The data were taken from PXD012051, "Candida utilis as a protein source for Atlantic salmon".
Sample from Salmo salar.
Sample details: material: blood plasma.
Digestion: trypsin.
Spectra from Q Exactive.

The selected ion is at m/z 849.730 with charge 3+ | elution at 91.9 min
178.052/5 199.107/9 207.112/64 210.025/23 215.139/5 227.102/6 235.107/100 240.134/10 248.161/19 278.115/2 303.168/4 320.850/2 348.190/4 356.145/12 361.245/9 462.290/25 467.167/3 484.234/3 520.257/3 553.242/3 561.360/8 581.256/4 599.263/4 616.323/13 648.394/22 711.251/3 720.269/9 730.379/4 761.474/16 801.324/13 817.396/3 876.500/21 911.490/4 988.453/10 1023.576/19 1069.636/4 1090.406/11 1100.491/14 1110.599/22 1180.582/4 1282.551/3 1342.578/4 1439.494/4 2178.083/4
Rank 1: YALPEEKDSDC(cam)ESFDLSVTLTK, 99%
Modifications: carbamidomethylation on C11; Elemental formula: C110H171N25O42S; Calculated mass: 2546.1734 Da; Intensity explained: 71%; Peptide ends: one end was not made by the enzyme
Peak assignments: 248.161: y2, 361.245: y3, 462.290: y4, 561.360: y5, 648.394: y6, 761.474: y7, 876.500: y8, 1023.576: y9, 1110.599: y10, 1100.491: y19^2, 235.107: b2, 348.190: b3, 207.112: a2, 199.107: int PE-CO, 215.139: int TL, 227.102: int PE, 356.145: int PEE, 599.263: int PEEKD